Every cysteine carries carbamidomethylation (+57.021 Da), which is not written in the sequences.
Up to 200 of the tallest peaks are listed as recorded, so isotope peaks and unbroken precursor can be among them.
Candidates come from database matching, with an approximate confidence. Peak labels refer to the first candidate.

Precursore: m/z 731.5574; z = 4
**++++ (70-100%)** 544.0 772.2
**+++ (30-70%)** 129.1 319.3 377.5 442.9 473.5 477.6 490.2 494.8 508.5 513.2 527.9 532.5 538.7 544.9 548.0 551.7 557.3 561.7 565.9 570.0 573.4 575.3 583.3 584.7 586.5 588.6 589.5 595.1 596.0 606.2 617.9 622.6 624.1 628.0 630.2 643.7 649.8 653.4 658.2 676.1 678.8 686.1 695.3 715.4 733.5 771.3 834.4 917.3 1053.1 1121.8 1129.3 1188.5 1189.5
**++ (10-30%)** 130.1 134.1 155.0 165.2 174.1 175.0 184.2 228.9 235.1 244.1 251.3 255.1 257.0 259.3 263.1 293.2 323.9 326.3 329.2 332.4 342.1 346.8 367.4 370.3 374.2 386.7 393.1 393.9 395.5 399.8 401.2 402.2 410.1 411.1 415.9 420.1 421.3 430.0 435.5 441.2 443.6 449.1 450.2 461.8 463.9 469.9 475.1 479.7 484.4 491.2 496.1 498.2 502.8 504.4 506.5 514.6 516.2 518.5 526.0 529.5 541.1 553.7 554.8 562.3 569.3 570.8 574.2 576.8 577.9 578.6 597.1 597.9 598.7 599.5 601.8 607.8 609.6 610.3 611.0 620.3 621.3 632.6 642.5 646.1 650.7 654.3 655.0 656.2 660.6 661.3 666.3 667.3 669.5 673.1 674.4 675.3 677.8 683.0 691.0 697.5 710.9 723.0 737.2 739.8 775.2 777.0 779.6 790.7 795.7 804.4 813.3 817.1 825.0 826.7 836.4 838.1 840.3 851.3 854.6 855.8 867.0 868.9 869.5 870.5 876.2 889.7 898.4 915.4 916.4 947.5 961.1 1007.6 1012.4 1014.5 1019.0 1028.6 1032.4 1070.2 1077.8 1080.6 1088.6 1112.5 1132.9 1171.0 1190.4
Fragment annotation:
* 175.0 = y1
* 513.2 = y5
* 771.3 = y8
* 915.4 = y10
* 1188.5 = y13
* 430.0 = b4
* 658.2 = b6
* 772.2 = b7
* 804.4 = b14^2
* 947.5 = b17^2
* 244.1 = y2-18
* 840.3 = y9-18
* 916.4 = y10+i
* 1189.5 = y13+i
Peptide: DTRGNNNNQDESDFQTGN[Deamidated]GSGSNGHGSR [weak, 45%]; DTRGNNNNQDESDFQTGNGSGSN[Deamidated]GHGSR [very weak, 35%]
Observed mass: 2922.200 Da

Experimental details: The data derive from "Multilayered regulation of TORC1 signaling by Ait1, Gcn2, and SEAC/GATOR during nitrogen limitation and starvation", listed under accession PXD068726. Sampled organism(s): Saccharomyces cerevisiae. Proteins reduced/alkylated (TCEP, iodoacetamide), digested with LysC then trypsin, C18 desalted, phosphopeptides enriched with Ti(IV)-IMAC (flow-through kept for total protein); label-free LC-MS/MS on Orbitrap Fusion Lumos. The proteins were cleaved with trypsin. Mass spectrometer: Orbitrap Fusion Lumos. The fragment scans are low resolution (about ±0.5 m/z).